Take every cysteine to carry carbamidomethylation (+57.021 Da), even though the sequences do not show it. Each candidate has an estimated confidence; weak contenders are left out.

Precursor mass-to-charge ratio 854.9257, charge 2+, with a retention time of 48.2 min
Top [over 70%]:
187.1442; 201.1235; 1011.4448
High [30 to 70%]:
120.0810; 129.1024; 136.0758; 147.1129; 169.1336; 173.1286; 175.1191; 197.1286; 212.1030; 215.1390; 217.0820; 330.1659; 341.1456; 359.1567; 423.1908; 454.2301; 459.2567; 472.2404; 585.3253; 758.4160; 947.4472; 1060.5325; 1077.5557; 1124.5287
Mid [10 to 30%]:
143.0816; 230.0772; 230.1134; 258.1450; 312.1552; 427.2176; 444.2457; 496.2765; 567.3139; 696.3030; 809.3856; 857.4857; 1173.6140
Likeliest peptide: AASELLISDLSWM[+15.9949]EK 99%
Molecular formula: C75H121N17O26S | Error: -1.2 ppm | Bonds covered: 10 of 14 | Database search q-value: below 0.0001 | Organism: Aliivibrio salmonicida | Observed mass: 1707.837 Da
Annotation:
147.1129: y1
423.1908: y3
696.3030: y5
809.3856: y6
1011.4448: y8
1124.5287: y9
143.0816: b2
230.1134: b3
359.1567: b4
472.2404: b5
585.3253: b6
129.1024: y1-H2O
258.1450: y2-H2O
947.4472: y8-CH4SO
1060.5325: y9-CH4SO
1173.6140: y10-CH4SO
212.1030: b3-H2O
341.1456: b4-H2O
454.2301: b5-H2O
567.3139: b6-H2O
444.2457: a5
312.1552: int SEL-H2O
330.1659: int SEL

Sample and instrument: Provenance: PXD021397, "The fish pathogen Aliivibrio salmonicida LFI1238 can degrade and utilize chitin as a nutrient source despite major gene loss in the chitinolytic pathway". Organism(s): Aliivibrio salmonicida LFI1238. Cleavage enzyme: trypsin. Fragmentation was carried out by HCD, with Q Exactive as the instrument.